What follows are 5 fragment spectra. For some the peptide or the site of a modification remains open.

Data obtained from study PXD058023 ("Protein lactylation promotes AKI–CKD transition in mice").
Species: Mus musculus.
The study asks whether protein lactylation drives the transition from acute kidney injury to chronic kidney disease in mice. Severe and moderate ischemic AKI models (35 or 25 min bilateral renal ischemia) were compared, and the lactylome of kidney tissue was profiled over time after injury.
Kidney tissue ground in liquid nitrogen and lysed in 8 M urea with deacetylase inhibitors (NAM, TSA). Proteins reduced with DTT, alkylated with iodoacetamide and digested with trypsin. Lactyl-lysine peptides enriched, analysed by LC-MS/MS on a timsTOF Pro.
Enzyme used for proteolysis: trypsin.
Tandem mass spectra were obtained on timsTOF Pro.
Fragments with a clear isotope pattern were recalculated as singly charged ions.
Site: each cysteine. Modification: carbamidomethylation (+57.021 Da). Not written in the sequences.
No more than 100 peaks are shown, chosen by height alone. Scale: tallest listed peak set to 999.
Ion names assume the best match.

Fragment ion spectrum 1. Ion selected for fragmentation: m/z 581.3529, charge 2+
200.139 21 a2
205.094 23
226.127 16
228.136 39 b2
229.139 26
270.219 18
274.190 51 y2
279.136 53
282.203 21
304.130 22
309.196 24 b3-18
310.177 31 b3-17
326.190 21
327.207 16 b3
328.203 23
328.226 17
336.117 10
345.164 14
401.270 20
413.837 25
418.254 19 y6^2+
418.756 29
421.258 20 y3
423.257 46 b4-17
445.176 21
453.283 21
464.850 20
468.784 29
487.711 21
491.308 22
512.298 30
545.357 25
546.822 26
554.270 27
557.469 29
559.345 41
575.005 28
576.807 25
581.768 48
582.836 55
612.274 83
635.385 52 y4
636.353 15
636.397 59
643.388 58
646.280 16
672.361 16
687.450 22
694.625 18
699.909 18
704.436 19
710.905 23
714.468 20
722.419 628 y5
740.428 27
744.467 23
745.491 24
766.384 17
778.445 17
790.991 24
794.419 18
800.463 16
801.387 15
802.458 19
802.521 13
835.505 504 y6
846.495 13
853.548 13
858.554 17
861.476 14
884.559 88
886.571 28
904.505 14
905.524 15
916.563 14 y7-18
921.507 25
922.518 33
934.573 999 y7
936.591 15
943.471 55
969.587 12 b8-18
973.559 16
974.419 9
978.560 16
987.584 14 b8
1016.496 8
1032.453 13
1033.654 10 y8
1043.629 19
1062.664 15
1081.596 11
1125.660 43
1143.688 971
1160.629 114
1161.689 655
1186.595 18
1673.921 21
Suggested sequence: QVVLSK[+86.0368]FVR (fairly high, 90%)
Modified residues: hydroxyisobutyrylation on K6 | Protein: MKIAA0225 protein (Nup205, Q6ZQG1)

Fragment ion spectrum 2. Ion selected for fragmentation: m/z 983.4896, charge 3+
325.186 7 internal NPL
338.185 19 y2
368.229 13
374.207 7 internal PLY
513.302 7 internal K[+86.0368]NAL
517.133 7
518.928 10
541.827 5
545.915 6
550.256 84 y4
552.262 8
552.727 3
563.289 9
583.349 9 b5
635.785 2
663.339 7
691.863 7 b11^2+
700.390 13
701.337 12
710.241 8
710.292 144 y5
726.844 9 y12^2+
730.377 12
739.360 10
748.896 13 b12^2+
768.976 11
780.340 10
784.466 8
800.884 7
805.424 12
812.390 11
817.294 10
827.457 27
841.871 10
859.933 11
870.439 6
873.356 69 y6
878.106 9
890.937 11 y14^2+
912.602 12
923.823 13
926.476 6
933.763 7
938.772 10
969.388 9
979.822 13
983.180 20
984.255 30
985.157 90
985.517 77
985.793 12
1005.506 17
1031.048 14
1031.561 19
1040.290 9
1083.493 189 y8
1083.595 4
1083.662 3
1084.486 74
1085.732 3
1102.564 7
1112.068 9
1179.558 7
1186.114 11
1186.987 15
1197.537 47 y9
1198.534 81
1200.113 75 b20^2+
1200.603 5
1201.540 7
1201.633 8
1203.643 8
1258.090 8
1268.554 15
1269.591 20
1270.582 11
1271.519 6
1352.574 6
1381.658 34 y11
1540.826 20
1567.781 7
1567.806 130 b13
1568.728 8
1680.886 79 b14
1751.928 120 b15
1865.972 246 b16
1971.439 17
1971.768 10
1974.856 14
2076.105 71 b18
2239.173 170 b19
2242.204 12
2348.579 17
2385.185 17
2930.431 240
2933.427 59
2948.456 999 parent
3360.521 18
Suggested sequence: IIENLHDVAYK[+86.0368]NALANPLYCPDYR (low, 40%); or anything else (low, 60%)

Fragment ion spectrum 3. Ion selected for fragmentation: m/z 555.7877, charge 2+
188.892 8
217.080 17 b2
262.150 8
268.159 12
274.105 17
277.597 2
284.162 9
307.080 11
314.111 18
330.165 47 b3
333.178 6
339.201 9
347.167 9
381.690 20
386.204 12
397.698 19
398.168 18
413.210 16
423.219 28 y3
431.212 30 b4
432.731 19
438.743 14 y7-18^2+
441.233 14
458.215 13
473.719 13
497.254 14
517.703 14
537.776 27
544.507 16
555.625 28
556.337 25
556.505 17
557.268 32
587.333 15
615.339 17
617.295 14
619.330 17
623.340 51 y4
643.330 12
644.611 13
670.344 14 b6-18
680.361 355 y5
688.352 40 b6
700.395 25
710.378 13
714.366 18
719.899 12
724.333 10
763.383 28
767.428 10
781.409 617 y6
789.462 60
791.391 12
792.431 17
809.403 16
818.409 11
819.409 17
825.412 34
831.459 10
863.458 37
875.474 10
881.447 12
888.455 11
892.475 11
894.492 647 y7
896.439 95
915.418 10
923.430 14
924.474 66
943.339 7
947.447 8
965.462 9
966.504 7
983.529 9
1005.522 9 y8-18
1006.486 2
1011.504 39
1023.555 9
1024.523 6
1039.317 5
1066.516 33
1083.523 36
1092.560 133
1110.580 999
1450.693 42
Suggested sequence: SELTGK[+72.0211]FEK (medium, 75%); or anything else (very low, 25%)

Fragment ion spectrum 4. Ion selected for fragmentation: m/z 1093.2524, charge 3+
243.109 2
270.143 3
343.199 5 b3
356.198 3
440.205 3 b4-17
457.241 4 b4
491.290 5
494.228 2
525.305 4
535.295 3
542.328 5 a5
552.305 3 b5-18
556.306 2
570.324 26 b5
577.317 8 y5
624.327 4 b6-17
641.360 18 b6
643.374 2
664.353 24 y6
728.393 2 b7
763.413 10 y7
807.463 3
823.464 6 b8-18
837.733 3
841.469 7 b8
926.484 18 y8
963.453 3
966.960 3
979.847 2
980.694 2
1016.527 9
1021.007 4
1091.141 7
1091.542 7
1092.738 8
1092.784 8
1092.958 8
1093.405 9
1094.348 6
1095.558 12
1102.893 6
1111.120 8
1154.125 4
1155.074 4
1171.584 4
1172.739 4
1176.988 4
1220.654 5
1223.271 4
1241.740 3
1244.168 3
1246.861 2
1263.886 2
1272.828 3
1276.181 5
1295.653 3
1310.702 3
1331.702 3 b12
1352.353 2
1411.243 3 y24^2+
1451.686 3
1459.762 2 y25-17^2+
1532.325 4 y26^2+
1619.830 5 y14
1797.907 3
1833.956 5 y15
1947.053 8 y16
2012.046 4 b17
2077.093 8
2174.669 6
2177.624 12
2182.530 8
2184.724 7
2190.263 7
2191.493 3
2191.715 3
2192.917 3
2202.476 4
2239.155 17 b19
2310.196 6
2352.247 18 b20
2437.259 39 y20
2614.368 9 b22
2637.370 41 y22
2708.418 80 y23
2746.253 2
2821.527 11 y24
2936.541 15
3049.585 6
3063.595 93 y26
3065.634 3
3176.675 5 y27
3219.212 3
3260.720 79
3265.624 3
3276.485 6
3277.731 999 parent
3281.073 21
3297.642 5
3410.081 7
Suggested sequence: TIQNLASIQSFQIK[+86.0368]HSENILYVSSETIK (very low, 35%); or anything else (medium, 65%)

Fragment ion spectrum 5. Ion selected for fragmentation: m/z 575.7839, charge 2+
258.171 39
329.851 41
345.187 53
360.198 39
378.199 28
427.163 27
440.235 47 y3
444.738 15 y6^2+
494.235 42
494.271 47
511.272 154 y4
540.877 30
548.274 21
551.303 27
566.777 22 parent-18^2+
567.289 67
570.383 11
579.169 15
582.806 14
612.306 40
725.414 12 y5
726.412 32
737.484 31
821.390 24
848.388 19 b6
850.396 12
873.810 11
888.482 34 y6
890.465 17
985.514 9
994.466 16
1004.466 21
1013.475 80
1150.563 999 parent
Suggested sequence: FDYK[+86.0368]AHQR (low, 40%); or anything else (low, 60%)